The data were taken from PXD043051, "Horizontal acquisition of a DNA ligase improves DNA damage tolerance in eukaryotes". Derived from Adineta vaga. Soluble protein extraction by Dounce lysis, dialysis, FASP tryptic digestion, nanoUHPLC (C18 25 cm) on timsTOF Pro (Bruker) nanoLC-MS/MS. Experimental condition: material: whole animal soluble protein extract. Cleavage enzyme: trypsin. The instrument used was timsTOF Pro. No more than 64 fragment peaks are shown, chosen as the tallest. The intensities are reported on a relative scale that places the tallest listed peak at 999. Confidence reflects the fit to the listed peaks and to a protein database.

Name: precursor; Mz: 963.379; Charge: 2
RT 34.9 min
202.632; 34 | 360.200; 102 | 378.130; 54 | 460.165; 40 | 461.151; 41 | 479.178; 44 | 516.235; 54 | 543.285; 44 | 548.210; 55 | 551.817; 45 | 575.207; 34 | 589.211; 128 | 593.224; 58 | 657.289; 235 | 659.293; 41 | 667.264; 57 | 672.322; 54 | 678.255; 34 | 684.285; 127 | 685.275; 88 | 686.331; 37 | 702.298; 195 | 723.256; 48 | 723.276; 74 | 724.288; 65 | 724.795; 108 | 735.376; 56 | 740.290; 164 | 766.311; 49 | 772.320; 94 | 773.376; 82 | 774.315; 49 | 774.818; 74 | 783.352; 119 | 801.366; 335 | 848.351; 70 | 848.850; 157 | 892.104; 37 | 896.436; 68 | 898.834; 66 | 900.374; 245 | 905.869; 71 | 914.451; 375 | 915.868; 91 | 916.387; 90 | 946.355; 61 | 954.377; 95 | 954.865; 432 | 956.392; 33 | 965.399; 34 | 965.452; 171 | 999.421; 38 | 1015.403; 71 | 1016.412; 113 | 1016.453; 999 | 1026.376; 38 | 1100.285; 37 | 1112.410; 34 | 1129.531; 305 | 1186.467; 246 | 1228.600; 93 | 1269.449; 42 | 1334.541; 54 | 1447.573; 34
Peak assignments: y(3) 360.200; b(3) 378.130; b(4) 479.178; b(5)-H2O 575.207; b(5) 593.224; y(5) 657.289; y(12)++ 667.264; b(6)-NH3 723.256; y(13)++ 724.288; y(13)++ isotope 724.795; b(6) 740.290; y(14)-NH3++ 766.311; y(6) 772.320; y(14)++ 774.818; y(15)++ 848.351; y(8) 900.374; y(16)++ 905.869; parent-H2O++ 954.377; parent-NH3++ 954.865; y(9) 1015.403; b(9) 1026.376; y(10)-NH3 1112.410; y(11) 1186.467; y(13) 1447.573
Call: DDFTNFGNDGADC[+57.0215]HANR
P(correct): 99%
PTMs: carbamidomethylation on C13; Formula: C77H108N26O31S; Monoisotopic mass: 1924.7395 Da; Share of listed intensity explained: 35%; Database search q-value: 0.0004; Residues the ladder does not order: G7-N8, G10-A11, C13-H14, A15-R17